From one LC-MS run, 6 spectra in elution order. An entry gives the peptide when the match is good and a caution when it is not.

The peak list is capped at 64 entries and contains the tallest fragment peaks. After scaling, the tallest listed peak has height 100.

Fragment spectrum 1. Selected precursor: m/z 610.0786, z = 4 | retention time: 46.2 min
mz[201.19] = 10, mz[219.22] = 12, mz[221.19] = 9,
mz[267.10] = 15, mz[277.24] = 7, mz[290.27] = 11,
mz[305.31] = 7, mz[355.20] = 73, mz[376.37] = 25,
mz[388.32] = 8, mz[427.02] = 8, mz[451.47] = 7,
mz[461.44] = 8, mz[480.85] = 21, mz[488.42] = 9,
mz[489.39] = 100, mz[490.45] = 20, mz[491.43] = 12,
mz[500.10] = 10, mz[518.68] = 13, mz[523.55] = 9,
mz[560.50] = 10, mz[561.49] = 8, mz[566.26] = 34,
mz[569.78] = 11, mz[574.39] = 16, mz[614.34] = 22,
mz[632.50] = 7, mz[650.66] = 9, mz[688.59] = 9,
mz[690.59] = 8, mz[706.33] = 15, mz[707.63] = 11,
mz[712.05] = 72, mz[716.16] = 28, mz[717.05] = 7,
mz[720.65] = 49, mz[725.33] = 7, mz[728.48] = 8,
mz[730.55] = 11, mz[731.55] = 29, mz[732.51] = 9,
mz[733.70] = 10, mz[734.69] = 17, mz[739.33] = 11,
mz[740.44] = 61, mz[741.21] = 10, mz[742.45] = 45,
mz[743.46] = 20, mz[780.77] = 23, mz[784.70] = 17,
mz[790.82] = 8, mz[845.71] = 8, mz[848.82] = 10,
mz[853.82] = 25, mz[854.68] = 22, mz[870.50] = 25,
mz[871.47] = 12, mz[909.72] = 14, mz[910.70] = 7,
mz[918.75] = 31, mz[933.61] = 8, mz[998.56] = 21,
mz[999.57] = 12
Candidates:
1. (itraq8)-ALIEM(ox)EK(itraq8)QQQD(-h2o)QVDR 0.60
2. (itraq8)-ALIEM(ox)EK(itraq8)QQQDQVD(-h2o)R 0.25
Fragment ions for the leading candidate: 290.27 (y2 +DR), 614.34 (y5 +D(-h2o)QV), 742.45 (y6 +Q), 870.50 (y7 +Q), 998.56 (y8 +Q), 500.10 (y8++), 716.16 (y9++ +K(itraq8)), 780.77 (y10++ +E), 918.75 (y12++ +EM(ox)), 376.37 (b1 +(itraq8)-A), 489.39 (b2 +L), 731.55 (b4 +IE), 720.65 (b7++ +M(ox)EK(itraq8)), 784.70 (b8++ +Q), 848.82 (b9++ +Q), 725.33 (y6-NH3), 461.44 (a2), 490.45 (b2 isotope), 732.51 (b4 isotope), 743.46 (y6 isotope), 871.47 (y7 isotope), 999.57 (y8 isotope)

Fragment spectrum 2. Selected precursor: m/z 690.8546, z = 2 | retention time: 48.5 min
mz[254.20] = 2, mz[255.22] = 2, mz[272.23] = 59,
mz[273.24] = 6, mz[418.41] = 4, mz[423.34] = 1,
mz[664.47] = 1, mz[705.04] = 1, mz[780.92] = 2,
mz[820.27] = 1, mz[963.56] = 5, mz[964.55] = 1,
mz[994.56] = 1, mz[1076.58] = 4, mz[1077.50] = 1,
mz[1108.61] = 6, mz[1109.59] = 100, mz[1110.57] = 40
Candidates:
1. (itraq8)-ITQW(diox)EDPR 0.35
Fragment ions: 272.23 (y2 +PR), 963.56 (y7), 418.41 (b1 +(itraq8)-I), 994.56 (b5), 1109.59 (b6 +D), 254.20 (y2-H2O), 964.55 (y7 isotope), 1110.57 (b6 isotope)

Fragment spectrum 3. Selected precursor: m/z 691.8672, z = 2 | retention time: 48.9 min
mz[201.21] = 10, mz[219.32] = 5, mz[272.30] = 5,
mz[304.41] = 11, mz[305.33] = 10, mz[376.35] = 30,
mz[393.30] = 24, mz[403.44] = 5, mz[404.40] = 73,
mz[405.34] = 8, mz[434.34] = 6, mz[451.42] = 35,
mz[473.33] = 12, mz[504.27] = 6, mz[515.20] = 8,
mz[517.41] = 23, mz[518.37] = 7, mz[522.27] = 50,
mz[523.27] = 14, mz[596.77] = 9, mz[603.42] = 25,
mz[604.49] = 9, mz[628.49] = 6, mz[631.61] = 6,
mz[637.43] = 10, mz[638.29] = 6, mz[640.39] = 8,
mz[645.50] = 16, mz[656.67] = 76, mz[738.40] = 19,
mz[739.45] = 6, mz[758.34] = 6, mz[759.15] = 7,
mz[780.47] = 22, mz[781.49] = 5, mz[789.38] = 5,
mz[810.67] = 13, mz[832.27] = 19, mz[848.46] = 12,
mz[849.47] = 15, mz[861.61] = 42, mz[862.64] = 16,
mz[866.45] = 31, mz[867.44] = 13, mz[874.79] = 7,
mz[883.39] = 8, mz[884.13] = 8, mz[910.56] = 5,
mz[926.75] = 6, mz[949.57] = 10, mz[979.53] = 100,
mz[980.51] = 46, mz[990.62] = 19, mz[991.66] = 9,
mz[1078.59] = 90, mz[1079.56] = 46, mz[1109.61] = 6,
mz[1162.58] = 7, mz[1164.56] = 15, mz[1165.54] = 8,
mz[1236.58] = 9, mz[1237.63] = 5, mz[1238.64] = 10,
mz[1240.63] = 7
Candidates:
1. (itraq8)-VIQTDEW(diox)R 0.90
Fragment ions: 393.30 (y2 +W(diox)R), 522.27 (y3 +E), 637.43 (y4 +D), 738.40 (y5 +T), 866.45 (y6 +Q), 979.53 (y7 +I), 404.40 (b1 +(itraq8)-V), 517.41 (b2 +I), 645.50 (b3 +Q), 861.61 (b5 +TD), 990.62 (b6 +E), 504.27 (y3-H2O), 848.46 (y6-H2O), 849.47 (y6-NH3), 628.49 (b3-NH3), 376.35 (a1), 405.34 (b1 isotope), 518.37 (b2 isotope), 523.27 (y3 isotope), 739.45 (y5 isotope), 862.64 (b5 isotope), 867.44 (y6 isotope), 980.51 (y7 isotope), 991.66 (b6 isotope)

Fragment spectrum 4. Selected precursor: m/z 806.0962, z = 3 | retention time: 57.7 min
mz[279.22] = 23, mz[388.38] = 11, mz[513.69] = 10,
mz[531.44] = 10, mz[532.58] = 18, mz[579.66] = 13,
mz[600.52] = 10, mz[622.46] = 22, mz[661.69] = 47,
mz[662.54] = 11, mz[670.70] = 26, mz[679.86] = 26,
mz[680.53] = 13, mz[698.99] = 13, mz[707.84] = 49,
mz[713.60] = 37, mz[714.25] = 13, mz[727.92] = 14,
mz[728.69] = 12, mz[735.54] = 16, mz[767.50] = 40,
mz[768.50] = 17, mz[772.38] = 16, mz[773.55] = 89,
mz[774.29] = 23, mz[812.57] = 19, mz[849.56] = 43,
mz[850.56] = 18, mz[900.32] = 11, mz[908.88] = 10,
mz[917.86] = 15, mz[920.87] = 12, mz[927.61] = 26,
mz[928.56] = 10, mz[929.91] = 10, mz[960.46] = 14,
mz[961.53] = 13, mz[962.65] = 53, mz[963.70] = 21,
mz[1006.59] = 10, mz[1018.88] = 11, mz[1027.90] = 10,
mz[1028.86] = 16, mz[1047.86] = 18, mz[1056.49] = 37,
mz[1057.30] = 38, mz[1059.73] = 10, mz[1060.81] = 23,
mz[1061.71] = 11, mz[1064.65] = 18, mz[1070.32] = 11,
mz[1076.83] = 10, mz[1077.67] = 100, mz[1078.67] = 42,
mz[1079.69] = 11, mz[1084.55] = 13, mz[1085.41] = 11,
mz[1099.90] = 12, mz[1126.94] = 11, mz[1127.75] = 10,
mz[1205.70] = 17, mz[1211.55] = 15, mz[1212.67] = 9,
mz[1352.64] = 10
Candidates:
1. (itraq8)-TSELNLDQFHDK(itraq8)TPY 0.90
Fragment ions: 279.22 (y2 +PY), 812.57 (y4 +K(itraq8)T), 927.61 (y5 +D), 1064.65 (y6 +H), 670.70 (y8++ +QF), 727.92 (y9++ +D), 622.46 (b3 +(itraq8)-TSE), 735.54 (b4 +L), 849.56 (b5 +N), 1077.67 (b7 +LD), 1205.70 (b8 +Q), 713.60 (b13+++), 1060.81 (b13-H2O++), 962.65 (b6 or y13++), 850.56 (b5 isotope), 928.56 (y5 isotope), 1078.67 (b7 isotope)

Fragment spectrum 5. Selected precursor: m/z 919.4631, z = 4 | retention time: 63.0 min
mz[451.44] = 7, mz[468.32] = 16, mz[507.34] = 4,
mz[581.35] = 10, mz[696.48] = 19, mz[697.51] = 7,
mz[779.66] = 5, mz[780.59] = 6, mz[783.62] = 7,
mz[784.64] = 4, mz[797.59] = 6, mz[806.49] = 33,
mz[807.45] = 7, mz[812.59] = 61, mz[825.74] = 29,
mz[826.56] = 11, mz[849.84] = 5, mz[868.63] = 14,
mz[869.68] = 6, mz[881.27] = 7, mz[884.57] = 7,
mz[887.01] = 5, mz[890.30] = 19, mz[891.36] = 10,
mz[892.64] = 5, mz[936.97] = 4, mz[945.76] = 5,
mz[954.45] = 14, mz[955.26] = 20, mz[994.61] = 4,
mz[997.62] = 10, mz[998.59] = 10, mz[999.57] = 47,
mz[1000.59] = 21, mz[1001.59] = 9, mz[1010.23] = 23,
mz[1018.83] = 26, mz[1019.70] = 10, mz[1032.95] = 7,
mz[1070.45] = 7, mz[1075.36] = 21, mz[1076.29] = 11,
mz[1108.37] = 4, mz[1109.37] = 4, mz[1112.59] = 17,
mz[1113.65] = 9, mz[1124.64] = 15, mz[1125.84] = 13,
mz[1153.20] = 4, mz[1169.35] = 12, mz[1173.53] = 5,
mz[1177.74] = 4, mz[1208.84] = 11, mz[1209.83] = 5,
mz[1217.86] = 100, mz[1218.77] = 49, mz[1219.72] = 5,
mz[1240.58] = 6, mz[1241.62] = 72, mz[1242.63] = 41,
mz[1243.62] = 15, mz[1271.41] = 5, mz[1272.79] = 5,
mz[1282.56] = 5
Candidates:
1. (itraq8)-YIDSTDLEPSTLQEEPVRYHEAW(diox)QK(itraq8) 0.85
Fragment ions: 451.44 (y1 +K(itraq8)), 797.59 (y3 +W(diox)Q), 868.63 (y4 +A), 997.62 (y5 +E), 825.74 (y10++), 890.30 (y11++ +E), 1018.83 (y13++ +QE), 1075.36 (y14++ +L), 1169.35 (y16++ +ST), 1217.86 (y17++ +P), 468.32 (b1 +(itraq8)-Y), 581.35 (b2 +I), 696.48 (b3 +D), 999.57 (b6 +STD), 1112.59 (b7 +L), 1241.62 (b8 +E), 1271.41 (b19++), 1208.84 (y17-H2O++), 697.51 (b3 isotope), 869.68 (y4 isotope), 1000.59 (b6 isotope), 1113.65 (b7 isotope), 1242.63 (b8 isotope)

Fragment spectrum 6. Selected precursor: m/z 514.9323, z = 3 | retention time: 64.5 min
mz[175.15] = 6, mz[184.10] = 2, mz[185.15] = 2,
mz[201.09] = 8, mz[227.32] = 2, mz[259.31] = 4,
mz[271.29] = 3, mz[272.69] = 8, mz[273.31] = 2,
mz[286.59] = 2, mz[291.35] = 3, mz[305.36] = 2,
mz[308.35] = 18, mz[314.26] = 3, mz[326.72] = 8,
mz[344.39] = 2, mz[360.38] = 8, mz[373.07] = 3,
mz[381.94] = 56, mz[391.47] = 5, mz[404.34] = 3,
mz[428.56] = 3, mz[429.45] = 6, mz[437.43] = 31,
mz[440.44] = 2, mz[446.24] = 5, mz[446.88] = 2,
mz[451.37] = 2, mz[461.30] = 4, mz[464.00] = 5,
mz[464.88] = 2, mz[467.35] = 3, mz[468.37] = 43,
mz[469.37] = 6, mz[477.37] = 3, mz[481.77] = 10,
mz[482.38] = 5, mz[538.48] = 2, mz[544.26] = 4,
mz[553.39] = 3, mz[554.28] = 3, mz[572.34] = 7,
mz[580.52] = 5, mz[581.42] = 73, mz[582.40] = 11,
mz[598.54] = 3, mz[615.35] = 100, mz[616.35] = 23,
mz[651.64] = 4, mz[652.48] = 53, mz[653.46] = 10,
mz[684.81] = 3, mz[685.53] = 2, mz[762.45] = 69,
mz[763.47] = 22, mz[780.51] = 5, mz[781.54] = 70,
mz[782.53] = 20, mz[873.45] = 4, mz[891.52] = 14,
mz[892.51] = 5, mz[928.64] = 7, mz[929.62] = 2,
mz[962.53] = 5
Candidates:
1. (itraq8)-YLAEFAT(-h2o)GNDR 0.90
Fragment ions: 175.15 (y1 +R), 404.34 (y3 +ND), 461.30 (y4 +G), 544.26 (y5 +T(-h2o)), 272.69 (y5++), 615.35 (y6 +A), 308.35 (y6++), 762.45 (y7 +F), 381.94 (y7++), 891.52 (y8 +E), 446.24 (y8++), 962.53 (y9 +A), 481.77 (y9++), 538.48 (y10++ +L), 468.37 (b1 +(itraq8)-Y), 581.42 (b2 +L), 652.48 (b3 +A), 781.54 (b4 +E), 928.64 (b5 +F), 873.45 (y8-H2O), 437.43 (y8-H2O++), 440.44 (a1), 553.39 (a2), 469.37 (b1 isotope), 582.40 (b2 isotope), 616.35 (y6 isotope), 653.46 (b3 isotope), 763.47 (y7 isotope), 782.53 (b4 isotope), 892.51 (y8 isotope), 929.62 (b5 isotope)

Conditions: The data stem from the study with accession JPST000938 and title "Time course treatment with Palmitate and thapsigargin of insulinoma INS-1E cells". Origin (species): Rattus rattus. Rat INS-1E insulinoma cells were treated with palmitate or thapsigargin over a time course (0, 4, 16, 24 h) in biological duplicate, each set labelled with iTRAQ 8-plex. The study maps the beta-cell proteome response to lipotoxicity and ER stress. Experimental condition: material: INS-1E insulinoma cells; strain: INS-1E. Digestion: trypsin. For these measurements the instrument was LTQ Orbitrap Velos and fragmentation was done by CID. Fragment tolerance: 0.5 m/z.